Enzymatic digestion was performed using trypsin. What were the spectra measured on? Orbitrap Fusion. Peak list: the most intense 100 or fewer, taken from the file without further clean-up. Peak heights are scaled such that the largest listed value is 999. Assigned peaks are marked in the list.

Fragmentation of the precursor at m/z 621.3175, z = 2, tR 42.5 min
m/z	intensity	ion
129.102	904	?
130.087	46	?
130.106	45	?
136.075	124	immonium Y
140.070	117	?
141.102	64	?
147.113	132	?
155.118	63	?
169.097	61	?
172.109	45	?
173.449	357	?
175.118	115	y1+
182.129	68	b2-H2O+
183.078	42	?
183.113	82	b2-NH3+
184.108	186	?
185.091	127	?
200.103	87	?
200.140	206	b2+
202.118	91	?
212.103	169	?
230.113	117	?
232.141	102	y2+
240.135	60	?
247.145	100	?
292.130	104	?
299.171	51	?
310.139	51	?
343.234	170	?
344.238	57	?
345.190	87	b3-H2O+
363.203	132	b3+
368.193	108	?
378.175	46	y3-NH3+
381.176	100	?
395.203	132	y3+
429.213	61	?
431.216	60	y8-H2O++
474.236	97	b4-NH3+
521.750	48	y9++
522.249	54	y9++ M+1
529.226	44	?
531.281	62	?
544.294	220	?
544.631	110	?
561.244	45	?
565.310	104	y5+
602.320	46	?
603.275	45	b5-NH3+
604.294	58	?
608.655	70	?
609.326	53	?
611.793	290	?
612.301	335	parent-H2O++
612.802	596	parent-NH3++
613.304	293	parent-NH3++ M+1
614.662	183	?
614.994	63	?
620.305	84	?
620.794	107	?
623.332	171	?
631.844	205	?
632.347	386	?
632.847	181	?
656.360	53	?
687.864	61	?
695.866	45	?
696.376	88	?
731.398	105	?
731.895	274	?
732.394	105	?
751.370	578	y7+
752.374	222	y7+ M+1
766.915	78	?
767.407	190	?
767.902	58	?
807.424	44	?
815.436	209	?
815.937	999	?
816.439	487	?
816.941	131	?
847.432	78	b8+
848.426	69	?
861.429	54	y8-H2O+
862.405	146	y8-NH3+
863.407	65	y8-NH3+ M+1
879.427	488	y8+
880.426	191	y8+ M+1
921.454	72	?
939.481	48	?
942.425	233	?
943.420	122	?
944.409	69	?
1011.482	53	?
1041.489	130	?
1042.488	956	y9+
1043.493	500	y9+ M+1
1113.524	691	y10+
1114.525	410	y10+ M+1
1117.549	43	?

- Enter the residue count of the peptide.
  The peptide has 11 residues.

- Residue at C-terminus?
  Arginine [R].

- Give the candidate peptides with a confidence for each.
  KAYQEGGIYGR
Estimated confidence: very strong

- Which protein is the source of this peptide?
  Phosphoserine aminotransferase (serC, A0A3E2VJR0, Enterocloster citroniae), residues 104 to 114.

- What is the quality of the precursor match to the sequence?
  Calculated m/z 621.3173 implies an error of +0.3 ppm.